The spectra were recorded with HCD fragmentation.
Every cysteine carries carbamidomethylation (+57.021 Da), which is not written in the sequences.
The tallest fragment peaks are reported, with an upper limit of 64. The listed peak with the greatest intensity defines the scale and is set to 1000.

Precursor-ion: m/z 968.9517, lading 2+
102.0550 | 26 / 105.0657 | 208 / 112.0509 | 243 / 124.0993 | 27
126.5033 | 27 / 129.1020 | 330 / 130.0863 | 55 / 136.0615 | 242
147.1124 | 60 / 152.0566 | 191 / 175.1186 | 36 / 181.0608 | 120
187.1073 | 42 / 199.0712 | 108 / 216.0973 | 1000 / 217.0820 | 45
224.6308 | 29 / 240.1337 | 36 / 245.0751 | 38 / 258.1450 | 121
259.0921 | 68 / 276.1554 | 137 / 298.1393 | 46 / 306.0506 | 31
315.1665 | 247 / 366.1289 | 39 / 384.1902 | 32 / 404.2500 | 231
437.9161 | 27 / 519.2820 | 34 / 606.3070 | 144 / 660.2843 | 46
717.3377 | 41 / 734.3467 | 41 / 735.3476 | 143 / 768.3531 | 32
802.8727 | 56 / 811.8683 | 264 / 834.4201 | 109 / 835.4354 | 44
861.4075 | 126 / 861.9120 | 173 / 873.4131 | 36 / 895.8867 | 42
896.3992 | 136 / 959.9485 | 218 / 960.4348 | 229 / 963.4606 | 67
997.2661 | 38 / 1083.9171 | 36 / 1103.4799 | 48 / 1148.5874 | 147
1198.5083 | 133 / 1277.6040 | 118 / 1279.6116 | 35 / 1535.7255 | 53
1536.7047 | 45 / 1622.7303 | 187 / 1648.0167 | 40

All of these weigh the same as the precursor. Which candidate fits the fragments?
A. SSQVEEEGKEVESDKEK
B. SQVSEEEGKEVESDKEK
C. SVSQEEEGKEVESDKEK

Candidate B. Matching the b and y ions to the spectrum gives 15 for A, 20 for B and 16 for C.

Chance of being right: 99%
Peaks accounted for: 147.11 y1; 276.16 y2; 404.25 y3; 519.28 y4; 606.31 y5; 735.35 y6; 834.42 y7; 963.46 y8; 1148.59 y10; 1277.60 y11; 1535.73 y13; 768.35 y13^2; 1622.73 y14; 811.87 y14^2; 861.41 y15^2; 216.10 b2; 315.17 b3; 660.28 b6; 1103.48 b10; 895.89 b16^2; 129.10 y1-H2O; 130.09 y1-NH3; 258.15 y2-H2O; 717.34 y6-H2O; 802.87 y14-H2O^2; 199.07 b2-NH3; 298.14 b3-NH3; 384.19 b4-H2O; 959.95 parent-H2O^2; 960.43 parent-NH3^2; 187.11 internal-VS; 217.08 internal-SE; 259.09 internal-EE; 102.06 immonium E; 861.91 y15^2 13C